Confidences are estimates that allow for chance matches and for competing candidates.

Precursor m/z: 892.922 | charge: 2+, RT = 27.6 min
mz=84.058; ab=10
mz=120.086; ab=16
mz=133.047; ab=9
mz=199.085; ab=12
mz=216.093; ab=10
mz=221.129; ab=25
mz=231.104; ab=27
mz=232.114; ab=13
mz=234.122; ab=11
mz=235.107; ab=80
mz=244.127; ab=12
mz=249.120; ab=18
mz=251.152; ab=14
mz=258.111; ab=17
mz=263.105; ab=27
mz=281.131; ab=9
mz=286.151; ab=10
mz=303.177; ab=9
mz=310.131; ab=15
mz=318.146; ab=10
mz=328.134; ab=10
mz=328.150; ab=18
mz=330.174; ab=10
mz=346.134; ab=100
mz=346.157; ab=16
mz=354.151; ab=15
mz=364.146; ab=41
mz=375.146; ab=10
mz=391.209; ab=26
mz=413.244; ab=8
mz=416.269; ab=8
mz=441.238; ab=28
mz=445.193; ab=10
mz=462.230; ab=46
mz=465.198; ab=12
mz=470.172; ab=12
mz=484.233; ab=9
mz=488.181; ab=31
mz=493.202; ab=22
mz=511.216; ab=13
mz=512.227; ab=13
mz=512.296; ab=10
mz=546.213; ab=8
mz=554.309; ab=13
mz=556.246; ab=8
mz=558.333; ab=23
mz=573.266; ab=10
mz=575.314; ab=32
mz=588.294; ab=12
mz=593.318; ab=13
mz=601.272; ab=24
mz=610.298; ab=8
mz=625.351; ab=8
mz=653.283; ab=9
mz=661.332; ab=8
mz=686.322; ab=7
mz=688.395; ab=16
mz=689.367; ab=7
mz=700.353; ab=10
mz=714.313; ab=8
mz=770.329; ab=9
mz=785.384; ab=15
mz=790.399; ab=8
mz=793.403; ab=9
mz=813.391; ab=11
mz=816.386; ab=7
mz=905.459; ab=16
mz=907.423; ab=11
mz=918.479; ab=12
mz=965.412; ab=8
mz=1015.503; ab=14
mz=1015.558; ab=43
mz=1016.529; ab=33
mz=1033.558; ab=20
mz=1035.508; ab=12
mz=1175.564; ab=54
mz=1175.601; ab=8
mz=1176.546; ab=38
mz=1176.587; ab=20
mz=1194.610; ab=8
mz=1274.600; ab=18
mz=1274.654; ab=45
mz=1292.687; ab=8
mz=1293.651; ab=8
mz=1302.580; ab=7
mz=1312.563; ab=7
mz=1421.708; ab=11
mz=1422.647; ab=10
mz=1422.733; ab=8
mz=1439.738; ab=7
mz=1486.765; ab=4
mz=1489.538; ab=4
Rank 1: DFTFVC[Carbamidomethyl]PTEIIAFD[Dehydrated]K
Confidence: 90%
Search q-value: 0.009
Source protein: Alkyl hydroperoxide reductase C (ahpC, P21762)
Protein positions: 44-58
Neutral mass: 1783.829 Da
Order not shown by the fragments: D1-F2, T8-E9, A12-F13, D14-K15
Fragment matches: 244.127 [y_2]; 462.230 [y_4]; 575.314 [y_5]; 688.395 [y_6]; 918.479 [y_8]; 1015.558 [y_9]; 1175.564 [y_10]; 588.294 [y_10++]; 1274.654 [y_11]; 1421.708 [y_12]; 263.105 [b_2]; 364.146 [b_3]; 511.216 [b_4]; 610.298 [b_5]; 770.329 [b_6]; 346.134 [b_3-H2O]; 493.202 [b_4-H2O]; 235.107 [a_2]; 328.150 [int PTE]; 488.181 [int C[Carbamidomethyl]PTE]; 625.351 [int PTEIIA]

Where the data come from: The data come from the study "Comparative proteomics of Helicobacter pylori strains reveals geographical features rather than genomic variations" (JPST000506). Conditions of this sample: organism: Helicobacter pylori. Protein cleavage by trypsin.